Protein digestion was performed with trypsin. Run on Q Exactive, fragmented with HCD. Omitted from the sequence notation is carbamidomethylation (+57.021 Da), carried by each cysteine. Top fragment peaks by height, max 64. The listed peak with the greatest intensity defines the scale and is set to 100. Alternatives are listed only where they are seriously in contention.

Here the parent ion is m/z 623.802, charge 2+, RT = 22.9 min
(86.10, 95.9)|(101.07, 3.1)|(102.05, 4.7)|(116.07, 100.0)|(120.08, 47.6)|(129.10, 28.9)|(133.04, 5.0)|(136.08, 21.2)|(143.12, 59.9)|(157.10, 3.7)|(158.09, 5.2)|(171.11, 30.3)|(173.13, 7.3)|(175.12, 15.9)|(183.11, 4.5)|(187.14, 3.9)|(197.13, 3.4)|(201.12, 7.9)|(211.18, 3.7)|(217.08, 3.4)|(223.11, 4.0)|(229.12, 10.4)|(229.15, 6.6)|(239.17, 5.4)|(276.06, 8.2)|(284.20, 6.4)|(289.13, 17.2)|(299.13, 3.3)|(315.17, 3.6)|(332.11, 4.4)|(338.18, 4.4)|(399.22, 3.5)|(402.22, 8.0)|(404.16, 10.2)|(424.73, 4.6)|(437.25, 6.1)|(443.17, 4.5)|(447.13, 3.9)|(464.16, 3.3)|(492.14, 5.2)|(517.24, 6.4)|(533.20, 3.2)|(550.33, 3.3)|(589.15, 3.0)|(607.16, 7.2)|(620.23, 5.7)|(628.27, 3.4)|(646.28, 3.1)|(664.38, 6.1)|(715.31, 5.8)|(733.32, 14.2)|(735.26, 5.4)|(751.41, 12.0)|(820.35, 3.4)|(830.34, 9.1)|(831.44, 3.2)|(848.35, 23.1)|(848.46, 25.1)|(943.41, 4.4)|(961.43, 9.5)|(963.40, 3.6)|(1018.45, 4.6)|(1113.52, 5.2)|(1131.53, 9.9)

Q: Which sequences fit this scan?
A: GLLDSEDCKLP, probability 0.98

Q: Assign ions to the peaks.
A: 86.10 (imm. L/I), 102.05 (imm. E), 116.07 (y_1), 133.04 (imm. C(cam)), 143.12 (a_2), 171.11 (b_2), 201.12 (internal LD-CO), 217.08 (internal SE), 229.12 (internal LD), 229.15 (y_2), 276.06 (internal DC), 284.20 (b_3), 289.13 (internal CK), 332.11 (internal DSE), 399.22 (b_4), 402.22 (internal CKL), 404.16 (internal DCK), 447.13 (internal DSED), 492.14 (internal SEDC), 517.24 (internal DCKL), 533.20 (internal EDCK), 963.40 (y_8), 1018.45 (b_9), 1113.52 (b_10-H2O), 1131.53 (b_10)